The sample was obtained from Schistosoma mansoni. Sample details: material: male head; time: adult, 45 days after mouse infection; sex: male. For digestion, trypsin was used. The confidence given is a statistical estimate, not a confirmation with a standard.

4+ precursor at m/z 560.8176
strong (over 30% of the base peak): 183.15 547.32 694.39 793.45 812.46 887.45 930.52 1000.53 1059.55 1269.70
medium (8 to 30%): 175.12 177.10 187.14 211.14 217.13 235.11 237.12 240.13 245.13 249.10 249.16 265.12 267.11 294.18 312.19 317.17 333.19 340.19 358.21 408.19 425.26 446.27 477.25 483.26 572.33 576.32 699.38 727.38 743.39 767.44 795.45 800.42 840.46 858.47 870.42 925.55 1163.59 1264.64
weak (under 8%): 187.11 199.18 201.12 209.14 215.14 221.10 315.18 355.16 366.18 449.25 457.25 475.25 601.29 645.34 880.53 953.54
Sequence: EKDKPFLLPIEHVFTITGR
Probability correct: 99%
PTMs: none; Error: +2.1 ppm; Backbone bonds with an ion: 10 of 18; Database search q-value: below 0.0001
Peaks accounted for:
175.12	y1
183.15	int(LP-CO)
187.14	int(TI-CO)
211.14	int(LP)
215.14	int(TI)
217.13	int(PF-CO)
240.13	b2-H2O
245.13	int(PF)
249.10	int(EH-H2O)
267.11	int(EH)
315.18	y3-H2O
333.19	y3
340.19	int(PIE)
355.16	b3-H2O
358.21	int(PFL)
366.18	int(EHV)
446.27	y4
457.25	y8-NH3^2
477.25	int(PIEH)
483.26	b4-H2O
547.32	y5
576.32	int(PIEHV)
694.39	y6
727.38	b6-H2O
793.45	y7
840.46	b7-H2O
858.47	b7
930.52	y8
953.54	b8-H2O
1059.55	y9
1269.70	y11